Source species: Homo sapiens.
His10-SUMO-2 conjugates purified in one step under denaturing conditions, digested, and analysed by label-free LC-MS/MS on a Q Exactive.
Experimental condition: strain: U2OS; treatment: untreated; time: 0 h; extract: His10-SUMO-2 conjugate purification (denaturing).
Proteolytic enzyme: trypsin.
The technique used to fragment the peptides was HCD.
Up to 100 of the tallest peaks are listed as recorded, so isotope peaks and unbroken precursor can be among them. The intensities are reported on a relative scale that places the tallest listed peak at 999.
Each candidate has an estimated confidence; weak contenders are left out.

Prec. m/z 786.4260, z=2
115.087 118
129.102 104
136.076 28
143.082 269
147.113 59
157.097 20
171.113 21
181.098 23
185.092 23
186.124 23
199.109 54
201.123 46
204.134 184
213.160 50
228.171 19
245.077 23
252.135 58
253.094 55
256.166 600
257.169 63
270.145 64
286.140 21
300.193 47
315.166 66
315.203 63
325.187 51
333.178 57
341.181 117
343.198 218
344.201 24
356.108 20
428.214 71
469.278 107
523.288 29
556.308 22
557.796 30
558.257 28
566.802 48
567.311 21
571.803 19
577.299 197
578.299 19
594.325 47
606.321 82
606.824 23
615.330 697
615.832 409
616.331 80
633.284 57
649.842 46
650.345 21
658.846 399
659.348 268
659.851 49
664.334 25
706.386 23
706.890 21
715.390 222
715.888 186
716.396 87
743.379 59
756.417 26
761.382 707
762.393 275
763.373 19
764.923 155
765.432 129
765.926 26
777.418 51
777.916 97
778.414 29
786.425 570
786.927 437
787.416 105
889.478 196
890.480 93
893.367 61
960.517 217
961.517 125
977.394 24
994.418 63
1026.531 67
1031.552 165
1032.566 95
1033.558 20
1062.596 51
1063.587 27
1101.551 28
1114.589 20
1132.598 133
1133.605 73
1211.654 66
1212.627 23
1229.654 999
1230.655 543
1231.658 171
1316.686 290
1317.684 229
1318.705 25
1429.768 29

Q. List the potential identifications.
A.
  (+43.01)-VLSPTAAKPSPFEGK [high]

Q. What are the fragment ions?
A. 1229.654 y12 | 761.382 y7 | 615.330 y12²⁺ | 256.166 b2 | 786.425 p²⁺ | 1230.655 y12+i | 786.927 p²⁺+i | 615.832 y12²⁺+i | 658.846 y13²⁺ | 1316.686 y13 | 143.082 b1 | 659.348 y13²⁺+i | 1317.684 y13+i | 715.390 y14²⁺ | 343.198 b3 | 960.517 y9 | 577.299 y5 | 889.478 y8 | 715.888 y14²⁺+i | 204.134 y2 | 1231.658 y12+2i | 1031.552 y10 | 1132.598 y11 | 961.517 y9+i | 115.087 a1 | 341.181 int. PTAA | 469.278 int. PTAAK | 129.102 y1-H2O | 777.916 p-NH3²⁺ | 890.480 y8+i | 716.396 y14²⁺+2i | 606.321 y12-H2O²⁺ | 616.331 y12²⁺+2i | 1133.605 y11+i | 315.166 y3-H2O | 270.145 int. PTA | 257.169 b2+i | 315.203 a3 | 743.379 y7-H2O | 147.113 y1 | 252.135 int. PTA-H2O | 333.178 y3 | 199.109 int. PT | 777.418 p-H2O²⁺ | 325.187 b3-H2O | 659.851 y13²⁺+2i | 566.802 y11²⁺ | 594.325 b6-H2O | 649.842 y13-H2O²⁺ | 201.123 int. LS | 557.796 y11-H2O²⁺ | 778.414 p-NH3²⁺+i | 523.288 b5-H2O | 1429.768 y14 | 558.257 int. PSPFE | 664.334 y6 | 344.201 b3+i | 185.092 int. SP | 1212.627 y12-NH3 | 181.098 int. PT-H2O | 706.386 y14-H2O²⁺ | 606.824 y12-H2O²⁺+i | 186.124 y2-H2O | 650.345 y13-H2O²⁺+i | 286.140 int. SPT | 171.113 int. PT-CO | 706.890 y14-H2O²⁺+i | 1114.589 y11-H2O | 157.097 int. SP-CO | 578.299 y5+i | 228.171 a2

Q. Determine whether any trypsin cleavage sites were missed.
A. Count: 0.

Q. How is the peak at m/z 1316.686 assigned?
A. Identity of m/z 1316.686: y13 - the last 13 residues (SPTAAKPSPFEGK), charge 1+.

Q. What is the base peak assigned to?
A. The peak at m/z 1229.654 is the ion y12, which here means the last 12 residues (PTAAKPSPFEGK), charge 1+.

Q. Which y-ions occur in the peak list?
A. y1, y2, y3, y5, y6, y7, y8, y9, y10, y11, y12, y13 and y14.